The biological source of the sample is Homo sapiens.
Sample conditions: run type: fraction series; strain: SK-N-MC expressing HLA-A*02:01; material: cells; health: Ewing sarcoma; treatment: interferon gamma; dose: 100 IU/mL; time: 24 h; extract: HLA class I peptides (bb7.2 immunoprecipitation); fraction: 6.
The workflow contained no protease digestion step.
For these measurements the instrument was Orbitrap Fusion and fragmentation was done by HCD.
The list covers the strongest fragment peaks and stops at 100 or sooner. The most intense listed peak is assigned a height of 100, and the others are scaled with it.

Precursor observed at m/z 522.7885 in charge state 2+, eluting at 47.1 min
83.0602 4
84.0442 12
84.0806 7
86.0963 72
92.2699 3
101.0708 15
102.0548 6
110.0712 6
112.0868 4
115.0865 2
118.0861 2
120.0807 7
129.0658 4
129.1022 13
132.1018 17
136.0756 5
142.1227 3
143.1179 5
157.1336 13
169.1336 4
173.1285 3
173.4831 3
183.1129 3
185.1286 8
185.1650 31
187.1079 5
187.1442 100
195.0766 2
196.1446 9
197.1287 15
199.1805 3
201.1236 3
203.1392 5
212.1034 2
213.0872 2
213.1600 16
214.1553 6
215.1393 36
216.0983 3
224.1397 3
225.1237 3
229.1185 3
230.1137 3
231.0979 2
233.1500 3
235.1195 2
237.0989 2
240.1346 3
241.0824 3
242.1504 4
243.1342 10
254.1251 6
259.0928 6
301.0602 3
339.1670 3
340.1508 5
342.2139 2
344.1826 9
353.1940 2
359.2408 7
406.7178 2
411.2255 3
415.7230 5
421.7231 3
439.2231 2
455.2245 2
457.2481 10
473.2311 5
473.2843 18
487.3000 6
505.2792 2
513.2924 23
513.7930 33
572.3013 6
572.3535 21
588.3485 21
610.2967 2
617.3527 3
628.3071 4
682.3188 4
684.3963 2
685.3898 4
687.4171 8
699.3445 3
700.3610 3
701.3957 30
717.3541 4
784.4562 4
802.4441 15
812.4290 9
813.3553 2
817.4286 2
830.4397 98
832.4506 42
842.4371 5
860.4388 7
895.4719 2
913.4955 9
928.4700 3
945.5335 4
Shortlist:
1) TLEEVNRAL [0.99]
PTMs: none | Share of listed intensity explained: 53% | Bond coverage: 7 of 8 | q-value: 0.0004 | Measured neutral mass: 1043.562 Da | Stretches of unproven order: T1-L2
Peak identities:
- 84.0442: imm(E-H2O)
- 86.0963: imm(L/I)
- 102.0548: imm(E)
- 112.0868: imm(R-NH3)
- 132.1018: y1
- 185.1286: y2-H2O
- 187.1442: a2
- 197.1287: b2-H2O
- 201.1236: int EV-CO
- 203.1392: y2
- 215.1393: b2
- 225.1237: int LE-H2O
- 229.1185: int EV
- 231.0979: int EE-CO
- 241.0824: int EE-H2O
- 243.1342: int LE
- 259.0928: int EE
- 342.2139: y3-NH3
- 344.1826: b3
- 359.2408: y3
- 406.7178: y7-H2O++
- 415.7230: y7++
- 421.7231: b7++
- 473.2843: y4
- 572.3535: y5
- 701.3957: y6
- 812.4290: y7-H2O
- 830.4397: y7
- 842.4371: b7
- 895.4719: b8-H2O
Probable co-eluting peptide: QLDVTQRAL, charge 2, m/z 522.30; its peaks: b2 242.1504, y4 487.3000, y5 588.3485, y6 687.4171, y7 802.4441